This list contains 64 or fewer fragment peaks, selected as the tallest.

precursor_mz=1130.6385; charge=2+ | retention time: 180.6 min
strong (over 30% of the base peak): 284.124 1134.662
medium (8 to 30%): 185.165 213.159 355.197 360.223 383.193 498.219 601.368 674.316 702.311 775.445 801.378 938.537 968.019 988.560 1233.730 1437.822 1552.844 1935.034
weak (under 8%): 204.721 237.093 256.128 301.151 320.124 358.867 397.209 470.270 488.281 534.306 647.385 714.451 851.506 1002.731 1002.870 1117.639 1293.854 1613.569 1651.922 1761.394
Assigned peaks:
- y4, 360.223
- y5 +Q, 488.281
- y6 +L, 601.368
- y7 +L, 714.451
- y8 +H, 851.506
- y9 +S, 938.537
- y11 +PV, 1134.662
- y12 +V, 1233.730
- y14 +GF, 1437.822
- y15 +D, 1552.844
- y16 +V, 1651.922
- y19 +PGE, 1935.034
- y19 2+, 968.019
- b2 +VI, 213.159
- y11-NH3, 1117.639
- a2, 185.165
- internal-PGE, 284.124
- internal-DGF, 320.124
- internal-PGEV, 383.193
- internal-LPGE, 397.209
- internal-PGEVD, 498.219
- internal-PVSHL, 534.306
- internal-PVSHLL, 647.385
Top candidate: VILPGEVDGFVPVSHLLQGGVK [very strong, 99%]
Mods: none
Cleavages seen: 13 of 21
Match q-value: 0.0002
Taxon: Chlorobaculum tepidum
Neutral mass: 2259.262 Da

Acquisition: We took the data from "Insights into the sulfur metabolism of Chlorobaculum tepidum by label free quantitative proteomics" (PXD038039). The biological material was derived from Chlorobaculum tepidum TLS. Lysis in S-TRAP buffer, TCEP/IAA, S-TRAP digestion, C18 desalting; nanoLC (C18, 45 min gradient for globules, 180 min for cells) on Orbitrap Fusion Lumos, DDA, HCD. Sample details: material: whole cell lysate; time: 40 hours post incubation. Proteins were cut into peptides with trypsin. Ion dissociation was performed by HCD.